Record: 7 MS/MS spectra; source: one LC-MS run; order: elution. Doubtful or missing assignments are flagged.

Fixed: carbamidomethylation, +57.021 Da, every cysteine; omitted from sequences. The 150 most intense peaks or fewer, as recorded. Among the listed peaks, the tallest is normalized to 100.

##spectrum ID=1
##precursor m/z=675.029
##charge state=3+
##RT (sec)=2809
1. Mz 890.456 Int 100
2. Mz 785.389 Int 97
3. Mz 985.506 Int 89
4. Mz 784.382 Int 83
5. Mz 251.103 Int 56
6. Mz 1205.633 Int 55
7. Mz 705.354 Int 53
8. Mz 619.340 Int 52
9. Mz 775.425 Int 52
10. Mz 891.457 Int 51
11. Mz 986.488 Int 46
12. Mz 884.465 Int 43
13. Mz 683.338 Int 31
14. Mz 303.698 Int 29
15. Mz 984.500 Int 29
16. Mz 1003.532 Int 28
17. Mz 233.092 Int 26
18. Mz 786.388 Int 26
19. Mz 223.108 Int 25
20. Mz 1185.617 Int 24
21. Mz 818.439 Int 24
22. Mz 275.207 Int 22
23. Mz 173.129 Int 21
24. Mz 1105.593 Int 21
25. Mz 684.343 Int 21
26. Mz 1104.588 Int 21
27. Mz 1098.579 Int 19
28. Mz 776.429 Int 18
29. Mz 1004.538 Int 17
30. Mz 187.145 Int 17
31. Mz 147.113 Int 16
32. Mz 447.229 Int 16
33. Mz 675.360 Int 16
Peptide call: VKESGGFITTIDGVTQDKK
Probability correct: 0.99
What each peak is:
147.113	y1
275.207	y2
619.340	y5
775.425	y7
890.456	y8
1003.532	y9
1104.588	y10
1205.633	y11
705.354	b7
818.439	b8
776.429	y7 M+1
891.457	y8 M+1
1004.538	y9 M+1
1105.593	y10 M+1

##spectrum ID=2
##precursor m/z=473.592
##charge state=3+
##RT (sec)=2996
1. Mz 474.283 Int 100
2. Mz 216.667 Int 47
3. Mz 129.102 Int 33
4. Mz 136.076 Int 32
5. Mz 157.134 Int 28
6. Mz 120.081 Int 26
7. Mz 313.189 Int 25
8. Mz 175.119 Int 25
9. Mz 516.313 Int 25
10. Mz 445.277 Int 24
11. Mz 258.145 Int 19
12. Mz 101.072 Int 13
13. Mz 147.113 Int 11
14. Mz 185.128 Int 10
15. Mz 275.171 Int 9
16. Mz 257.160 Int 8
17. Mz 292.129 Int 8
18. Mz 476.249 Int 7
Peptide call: LAQYQADLAAVQK
Probability correct: 0.99
What each peak is:
147.113	y1
275.171	y2
445.277	y4
516.313	y5
185.128	b2
313.189	b3
476.249	b4
129.102	y1-18
257.160	y2-18
258.145	y2-17
157.134	a2
292.129	QY internal
101.072	Imm-Q
136.076	Imm-Y

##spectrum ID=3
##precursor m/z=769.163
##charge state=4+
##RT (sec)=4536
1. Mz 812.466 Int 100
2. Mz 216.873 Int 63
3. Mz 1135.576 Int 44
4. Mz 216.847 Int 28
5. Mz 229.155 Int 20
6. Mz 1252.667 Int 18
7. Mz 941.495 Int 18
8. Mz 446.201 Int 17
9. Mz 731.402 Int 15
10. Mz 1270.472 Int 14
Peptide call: RVSSFNETTIKIPGYQPTIEPNNLQVK
Probability correct: 0.60
What each peak is:
812.466	y7
941.495	y8
1252.667	y11
1135.576	b10
229.155	y2-17
446.201	PGYQ internal

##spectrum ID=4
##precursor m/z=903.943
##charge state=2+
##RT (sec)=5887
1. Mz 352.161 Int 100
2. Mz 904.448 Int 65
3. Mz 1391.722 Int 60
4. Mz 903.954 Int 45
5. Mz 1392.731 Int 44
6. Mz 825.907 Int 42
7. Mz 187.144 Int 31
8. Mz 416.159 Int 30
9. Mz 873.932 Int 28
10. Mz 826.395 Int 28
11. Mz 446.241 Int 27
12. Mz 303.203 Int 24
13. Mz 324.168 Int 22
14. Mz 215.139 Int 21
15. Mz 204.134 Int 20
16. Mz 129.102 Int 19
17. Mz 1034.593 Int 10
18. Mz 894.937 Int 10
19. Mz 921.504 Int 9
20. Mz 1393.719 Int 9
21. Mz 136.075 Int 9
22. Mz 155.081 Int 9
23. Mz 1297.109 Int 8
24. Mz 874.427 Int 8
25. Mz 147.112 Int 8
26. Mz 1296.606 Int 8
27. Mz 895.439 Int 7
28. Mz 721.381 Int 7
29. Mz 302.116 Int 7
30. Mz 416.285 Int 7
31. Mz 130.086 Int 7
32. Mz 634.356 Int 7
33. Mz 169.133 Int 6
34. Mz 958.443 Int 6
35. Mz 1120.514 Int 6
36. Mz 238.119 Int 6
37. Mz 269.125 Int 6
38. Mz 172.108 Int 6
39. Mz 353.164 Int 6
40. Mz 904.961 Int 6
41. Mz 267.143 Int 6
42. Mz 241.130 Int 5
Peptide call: GGPGM(+15.99)PEMLSLSSMIVGK
Probability correct: 0.99
What each peak is:
147.112	y1
204.134	y2
303.203	y3
416.285	y4
634.356	y6
721.381	y7
921.504	y9
1034.593	y10
1391.722	y13
269.125	b4
416.159	b5
129.102	y1-18
130.086	y1-17
352.161	b5-64
241.130	a4
894.937	prec-18^2
302.116	PGM(+15.99) internal
353.164	b5-64 M+1
895.439	prec-18^2 M+1
1392.731	y13 M+1

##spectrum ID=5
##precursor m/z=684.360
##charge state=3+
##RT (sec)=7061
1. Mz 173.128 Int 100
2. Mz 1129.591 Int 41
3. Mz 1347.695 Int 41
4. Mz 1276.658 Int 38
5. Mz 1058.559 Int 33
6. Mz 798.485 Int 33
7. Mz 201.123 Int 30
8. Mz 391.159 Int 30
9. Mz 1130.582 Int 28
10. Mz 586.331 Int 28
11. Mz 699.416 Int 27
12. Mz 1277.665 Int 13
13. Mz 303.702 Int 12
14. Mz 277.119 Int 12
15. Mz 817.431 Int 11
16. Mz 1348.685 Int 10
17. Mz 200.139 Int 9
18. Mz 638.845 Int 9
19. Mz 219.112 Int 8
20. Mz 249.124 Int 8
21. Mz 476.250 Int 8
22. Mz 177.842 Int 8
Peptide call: TVFENIAFAMEVIGEKPR
Probability correct: 0.90
What each peak is:
586.331	y5
699.416	y6
798.485	y7
1058.559	y9
1129.591	y10
1276.658	y11
638.845	y11^2
1347.695	y12
201.123	b2
173.128	a2
219.112	AF internal
249.124	FE-28 internal
277.119	FE internal
391.159	FEN internal
1277.665	y11 M+1

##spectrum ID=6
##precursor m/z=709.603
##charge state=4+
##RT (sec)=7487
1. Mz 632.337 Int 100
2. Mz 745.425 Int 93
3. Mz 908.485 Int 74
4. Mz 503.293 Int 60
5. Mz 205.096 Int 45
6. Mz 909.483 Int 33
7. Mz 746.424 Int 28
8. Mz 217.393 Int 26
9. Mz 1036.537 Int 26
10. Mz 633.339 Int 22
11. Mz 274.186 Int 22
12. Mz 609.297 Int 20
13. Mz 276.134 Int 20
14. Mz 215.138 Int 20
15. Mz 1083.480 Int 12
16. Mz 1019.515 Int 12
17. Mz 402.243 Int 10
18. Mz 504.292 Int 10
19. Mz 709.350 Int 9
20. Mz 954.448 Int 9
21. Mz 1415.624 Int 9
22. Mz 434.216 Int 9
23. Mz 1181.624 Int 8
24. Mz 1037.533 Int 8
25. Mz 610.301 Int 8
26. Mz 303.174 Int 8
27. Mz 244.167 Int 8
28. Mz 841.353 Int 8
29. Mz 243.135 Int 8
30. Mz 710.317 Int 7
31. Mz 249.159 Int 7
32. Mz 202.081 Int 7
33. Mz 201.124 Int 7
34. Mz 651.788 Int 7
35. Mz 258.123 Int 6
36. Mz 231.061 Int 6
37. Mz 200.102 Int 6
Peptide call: GFAWLDTGTHESLLEAAQYIETVQR
Probability correct: 0.90
What each peak is:
303.174	y2
402.243	y3
503.293	y4
632.337	y5
745.425	y6
908.485	y7
1036.537	y8
205.096	b2
276.134	b3
651.788	b12^2
1019.515	y8-17
258.123	b3-18
200.102	AQ internal
201.124	SL internal
215.138	LE-28 internal
243.135	LE internal
504.292	y4 M+1
633.339	y5 M+1
746.424	y6 M+1
909.483	y7 M+1
1037.533	y8 M+1

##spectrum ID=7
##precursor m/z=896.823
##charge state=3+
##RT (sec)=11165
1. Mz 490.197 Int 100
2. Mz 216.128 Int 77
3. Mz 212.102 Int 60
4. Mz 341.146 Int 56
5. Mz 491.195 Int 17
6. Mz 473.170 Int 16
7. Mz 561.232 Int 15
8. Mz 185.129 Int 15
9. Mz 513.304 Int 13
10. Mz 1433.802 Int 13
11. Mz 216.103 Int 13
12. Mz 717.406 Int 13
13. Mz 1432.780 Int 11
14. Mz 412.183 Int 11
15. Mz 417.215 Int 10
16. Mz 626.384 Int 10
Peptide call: LALSYATATVLKEALALLGVEAPNEM
Probability correct: 0.60
What each peak is:
490.197	y4
561.232	y5
185.129	b2
1432.780	b14
473.170	y4-17
341.146	PNE internal
412.183	EAPN internal

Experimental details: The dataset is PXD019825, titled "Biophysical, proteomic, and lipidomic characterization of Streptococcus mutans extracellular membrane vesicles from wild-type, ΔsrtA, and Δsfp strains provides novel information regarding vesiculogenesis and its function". The sample material stems from Streptococcus mutans serotype C. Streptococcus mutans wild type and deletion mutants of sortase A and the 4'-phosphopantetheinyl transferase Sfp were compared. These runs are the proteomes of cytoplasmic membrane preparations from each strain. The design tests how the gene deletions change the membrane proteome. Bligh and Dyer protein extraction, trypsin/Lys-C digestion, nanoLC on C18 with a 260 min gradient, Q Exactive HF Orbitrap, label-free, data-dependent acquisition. The sample: material: cytoplasmic membrane; medium: Terleckyj defined medium; genotype: sfp deletion. The protein sample was treated with trypsin for digestion. Note that the instrument was Q Exactive HF.